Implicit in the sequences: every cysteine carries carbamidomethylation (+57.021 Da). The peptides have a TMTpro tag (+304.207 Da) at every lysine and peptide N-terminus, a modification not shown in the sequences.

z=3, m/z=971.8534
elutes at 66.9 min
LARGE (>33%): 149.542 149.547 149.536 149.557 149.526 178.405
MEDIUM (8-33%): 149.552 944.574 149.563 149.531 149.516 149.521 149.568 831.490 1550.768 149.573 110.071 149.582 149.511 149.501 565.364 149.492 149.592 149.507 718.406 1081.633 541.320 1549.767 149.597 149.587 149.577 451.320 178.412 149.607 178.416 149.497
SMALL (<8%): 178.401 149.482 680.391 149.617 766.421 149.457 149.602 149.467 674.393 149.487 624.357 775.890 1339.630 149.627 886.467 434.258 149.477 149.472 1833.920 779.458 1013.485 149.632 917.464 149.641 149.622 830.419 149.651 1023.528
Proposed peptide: EIGNLLHPSVPISNDEDVDNK - near certain, 99%
Theoretical neutral mass: 2912.5377 Da | Backbone bonds with an ion: 12 of 20 | Source protein: Serine--tRNA ligase, cytoplasmic (SARS1, P49591) | Residues: 134-154 | Species: Homo sapiens
Peak annotations:
110.071  immonium H
434.258  b1
451.320  y1
541.320  b7++
565.364  y2
624.357  b9-H2O++
680.391  y3
718.406  b4
779.458  y4
831.490  b5
944.574  b6
1023.528  y6
1081.633  b7
1339.630  y9
1549.767  y11

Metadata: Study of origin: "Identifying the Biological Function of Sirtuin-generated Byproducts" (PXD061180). The sample comes from Homo sapiens. The sample: strain: HCT116; material: cell lysate; extract: soluble fraction after 48-58 °C heat gradient; multiplexed treatments: water control, O-acetyl-ADP-ribose, ADP-ribose, nicotinamide, NAD, AMP (1 mM each). The peptides result from digestion with trypsin. Fragmentation by HCD; spectra measured on Orbitrap Fusion Lumos.